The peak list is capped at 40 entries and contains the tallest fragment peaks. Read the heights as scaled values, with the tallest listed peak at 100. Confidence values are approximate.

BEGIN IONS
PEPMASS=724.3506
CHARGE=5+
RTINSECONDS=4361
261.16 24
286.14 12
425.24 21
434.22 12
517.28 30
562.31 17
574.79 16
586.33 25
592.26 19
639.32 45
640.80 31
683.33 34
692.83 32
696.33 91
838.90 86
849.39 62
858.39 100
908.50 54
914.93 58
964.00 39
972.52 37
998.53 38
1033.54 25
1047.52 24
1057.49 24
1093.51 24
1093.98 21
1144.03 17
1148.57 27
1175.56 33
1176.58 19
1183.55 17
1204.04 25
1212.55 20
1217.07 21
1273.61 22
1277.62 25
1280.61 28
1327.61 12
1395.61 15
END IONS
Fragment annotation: y3 +QMR (434.22), y4 +K (562.31), y8 (1047.52), y11^2 +SEQ (696.33), y14^2 +DGL (838.90), b17^2 (858.39), b18^2 +I (914.93), b21^2 +IDG (1057.49), b17-H2O^2 (849.39), IDG internal (286.14)
Call: GSGLSMSAARSEHEVSEIIDGLSEQENLEKQMR
Probability correct: 90%
Modifications: none | Formula: C147H245N45O57S2 | Theoretical neutral mass: 3616.7097 Da | Bonds covered: 8 of 32 | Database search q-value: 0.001 | Organism: Mus musculus | Order not fixed by the main ion series: G1-E17, D20-G21, S23-Q25, E26-E29, Q31-R33

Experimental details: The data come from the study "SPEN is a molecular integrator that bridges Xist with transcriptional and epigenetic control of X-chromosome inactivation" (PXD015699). The biological material was derived from Mus musculus. The sample: material: nuclear extract; extract: GFP-trap immunoprecipitate. Digested with trypsin. Spectra were recorded on Q Exactive HF-X using HCD fragmentation.